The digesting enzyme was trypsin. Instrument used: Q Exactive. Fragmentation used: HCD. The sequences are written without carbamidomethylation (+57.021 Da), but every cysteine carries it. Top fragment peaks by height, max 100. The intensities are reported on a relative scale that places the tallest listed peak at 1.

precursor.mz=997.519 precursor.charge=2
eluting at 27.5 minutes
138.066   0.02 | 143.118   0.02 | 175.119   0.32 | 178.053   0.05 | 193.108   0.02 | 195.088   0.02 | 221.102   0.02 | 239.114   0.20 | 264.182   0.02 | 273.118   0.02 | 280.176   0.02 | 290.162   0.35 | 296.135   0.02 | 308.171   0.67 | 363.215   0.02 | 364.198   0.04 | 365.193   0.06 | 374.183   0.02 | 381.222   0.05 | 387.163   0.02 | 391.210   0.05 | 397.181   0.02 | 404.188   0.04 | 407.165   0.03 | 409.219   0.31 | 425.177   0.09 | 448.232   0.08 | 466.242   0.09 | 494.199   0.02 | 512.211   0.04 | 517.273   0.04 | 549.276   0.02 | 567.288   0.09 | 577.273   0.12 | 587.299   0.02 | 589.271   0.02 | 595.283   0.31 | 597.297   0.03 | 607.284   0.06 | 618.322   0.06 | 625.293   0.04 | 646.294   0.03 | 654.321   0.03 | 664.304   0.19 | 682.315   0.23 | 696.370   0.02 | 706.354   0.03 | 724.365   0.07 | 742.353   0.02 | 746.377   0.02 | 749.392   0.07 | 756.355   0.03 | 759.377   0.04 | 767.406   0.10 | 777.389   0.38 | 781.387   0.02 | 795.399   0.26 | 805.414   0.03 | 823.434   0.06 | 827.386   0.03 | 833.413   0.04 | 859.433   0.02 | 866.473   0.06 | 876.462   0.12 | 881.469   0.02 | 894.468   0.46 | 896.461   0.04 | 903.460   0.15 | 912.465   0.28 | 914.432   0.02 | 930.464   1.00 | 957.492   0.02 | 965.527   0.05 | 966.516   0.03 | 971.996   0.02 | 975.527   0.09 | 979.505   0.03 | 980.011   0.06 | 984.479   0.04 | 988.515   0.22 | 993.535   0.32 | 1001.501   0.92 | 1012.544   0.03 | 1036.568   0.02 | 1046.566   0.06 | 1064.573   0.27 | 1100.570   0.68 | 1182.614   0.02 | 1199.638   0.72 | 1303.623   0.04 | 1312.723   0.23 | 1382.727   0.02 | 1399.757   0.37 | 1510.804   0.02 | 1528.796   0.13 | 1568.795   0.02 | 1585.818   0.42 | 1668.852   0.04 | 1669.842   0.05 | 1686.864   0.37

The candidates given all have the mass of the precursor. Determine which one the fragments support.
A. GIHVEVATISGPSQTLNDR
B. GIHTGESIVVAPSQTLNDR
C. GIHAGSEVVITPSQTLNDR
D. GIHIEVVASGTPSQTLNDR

B = GIHTGESIVVAPSQTLNDR. b and y ions that find a matching peak: 11 for A, 25 for B, 11 for C and 11 for D.

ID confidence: 99%
Peak labels: 143.118 [a2] | 175.119 [y1] | 221.102 [int(HT-H2O)] | 239.114 [int(HT)] | 273.118 [y2-NH3] | 280.176 [a3] | 290.162 [b3-H2O] | 296.135 [int(HTG)] | 308.171 [b3] | 381.222 [a4] | 387.163 [y3-NH3] | 391.210 [b4-H2O] | 404.188 [y3] | 409.219 [b4] | 425.177 [int(HTGE)] | 448.232 [b5-H2O] | 466.242 [b5] | 517.273 [y4] | 567.288 [a6] | 577.273 [b6-H2O] | 595.283 [b6] | 618.322 [y5] | 654.321 [a7] | 664.304 [b7-H2O] | 682.315 [b7] | 746.377 [y6] | 767.406 [a8] | 777.389 [b8-H2O] | 795.399 [b8] | 833.413 [y7] | 866.473 [a9] | 876.462 [b9-H2O] | 894.468 [b9] | 903.460 [y17-H2O++] | 912.465 [y17++] | 930.464 [y8] | 975.527 [b10-H2O] | 984.479 [y9-NH3] | 988.515 [p-H2O++] | 993.535 [b10] | 1001.501 [y9] | 1046.566 [b11-H2O] | 1064.573 [b11] | 1100.570 [y10] | 1182.614 [y11-NH3] | 1199.638 [y11] | 1312.723 [y12] | 1382.727 [y13-NH3] | 1399.757 [y13] | 1528.796 [y14] | 1568.795 [y15-NH3] | 1585.818 [y15] | 1668.852 [y16-H2O] | 1669.842 [y16-NH3] | 1686.864 [y16]